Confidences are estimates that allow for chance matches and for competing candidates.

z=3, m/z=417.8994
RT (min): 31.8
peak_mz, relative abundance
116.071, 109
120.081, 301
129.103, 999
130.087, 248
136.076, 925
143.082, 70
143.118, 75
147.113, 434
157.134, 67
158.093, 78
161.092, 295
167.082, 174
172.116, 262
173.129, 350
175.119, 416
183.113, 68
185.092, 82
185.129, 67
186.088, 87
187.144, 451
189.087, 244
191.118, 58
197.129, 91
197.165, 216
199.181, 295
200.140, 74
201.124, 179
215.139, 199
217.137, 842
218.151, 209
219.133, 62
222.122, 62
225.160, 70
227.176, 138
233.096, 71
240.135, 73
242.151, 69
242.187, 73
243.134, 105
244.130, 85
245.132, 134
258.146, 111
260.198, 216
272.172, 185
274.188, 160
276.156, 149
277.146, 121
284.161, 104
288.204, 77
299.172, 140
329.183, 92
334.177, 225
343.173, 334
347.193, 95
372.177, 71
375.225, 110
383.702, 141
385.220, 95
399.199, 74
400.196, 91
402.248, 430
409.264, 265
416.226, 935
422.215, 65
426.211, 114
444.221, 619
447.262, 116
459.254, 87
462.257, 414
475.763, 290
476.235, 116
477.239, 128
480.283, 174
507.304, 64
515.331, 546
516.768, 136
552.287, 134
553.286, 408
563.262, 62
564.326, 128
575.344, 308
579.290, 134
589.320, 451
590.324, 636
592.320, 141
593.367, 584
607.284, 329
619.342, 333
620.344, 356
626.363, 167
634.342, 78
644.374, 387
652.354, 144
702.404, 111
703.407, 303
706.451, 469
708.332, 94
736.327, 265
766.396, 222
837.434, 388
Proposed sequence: TSIIANVHPGSR
Assignment confidence: 99%
Formula: C53H90N18O17; Monoisotopic mass: 1250.6731 Da; Precursor error: +2.6 ppm; Measured neutral mass: 1250.676 Da; Order not fixed by the main ion series: T1-S2, P9-S11
Ion assignments: 416.226 = y4, 175.119 = y1, 553.286 = y5, 837.434 = y8, 161.092 = a2, 475.763 = y9^2+, 189.087 = b2, 766.396 = y7, 652.354 = y6, 383.702 = y7^2+, 277.146 = y5^2+, 284.161 = b3-18, 158.093 = y1-17, 634.342 = y6-18, 399.199 = y4-17
Likely co-fragmented peptide: RADTYELQVR (3+), giving 274.188 = y2, 343.173 = b3, 402.248 = y3, 444.221 = b4, 515.331 = y4, 607.284 = b5, 644.374 = y5, 736.327 = b6

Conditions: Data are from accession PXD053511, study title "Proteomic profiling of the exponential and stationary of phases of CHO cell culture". In terms of species, the sample is from Cricetulus griseus. The sample: strain: CHO-K1GS (non-antibody producing); material: cell pellet; medium: CD FortiCHO with 4 mM L-glutamine; treatment: cycloheximide before harvest; dose: 100 µg/ml for 5 min; time: 96 h (exponential phase). Protease for the digest: trypsin. Acquired on Orbitrap Eclipse with HCD.